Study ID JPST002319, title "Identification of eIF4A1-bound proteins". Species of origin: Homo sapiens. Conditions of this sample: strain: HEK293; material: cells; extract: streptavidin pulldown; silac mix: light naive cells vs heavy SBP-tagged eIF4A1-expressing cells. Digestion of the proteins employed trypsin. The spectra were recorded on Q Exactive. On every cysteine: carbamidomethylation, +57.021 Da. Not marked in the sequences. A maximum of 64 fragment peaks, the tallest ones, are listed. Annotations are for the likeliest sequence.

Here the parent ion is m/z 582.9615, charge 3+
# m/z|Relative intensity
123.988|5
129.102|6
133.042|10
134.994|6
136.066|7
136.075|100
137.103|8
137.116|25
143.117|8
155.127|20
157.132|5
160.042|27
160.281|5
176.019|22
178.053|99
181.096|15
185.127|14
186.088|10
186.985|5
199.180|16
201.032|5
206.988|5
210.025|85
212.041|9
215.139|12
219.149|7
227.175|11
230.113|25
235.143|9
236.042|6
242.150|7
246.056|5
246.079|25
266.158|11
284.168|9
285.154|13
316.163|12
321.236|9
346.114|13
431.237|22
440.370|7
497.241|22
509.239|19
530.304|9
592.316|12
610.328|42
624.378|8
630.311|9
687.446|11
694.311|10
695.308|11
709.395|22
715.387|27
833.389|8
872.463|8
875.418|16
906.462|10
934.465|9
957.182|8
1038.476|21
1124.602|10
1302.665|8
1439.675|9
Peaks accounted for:
m/z 155.13: y1 +K[+8.0142]
m/z 284.17: y2 +E
m/z 431.24: y3 +F
m/z 530.30: y4 +V
m/z 715.39: y6 +GQ
m/z 875.42: y7 +C
m/z 1038.48: y8 +Y
m/z 497.24: b5
m/z 610.33: b6 +I
m/z 709.40: b7 +V
m/z 872.46: b8 +Y
m/z 137.12: y1-H2O
m/z 266.16: y2-H2O
m/z 592.32: b6-H2O
m/z 285.15: GQV internal
m/z 346.11: CGQ internal
m/z 133.04: immonium C(cam)
m/z 136.08: immonium Y
Matches: {"K[+8.0142]SSGEIVYCGQVFEK[+8.0142]": "confident"}
Molecular formula: C64[13C]12H119N15[15N]4O25S
Error: -0.1 ppm
Protein match: Large ribosomal subunit protein eL20 (RPL18A, Q02543)
Position in protein: 56-70
Species: Homo sapiens
Neutral mass: 1745.863 Da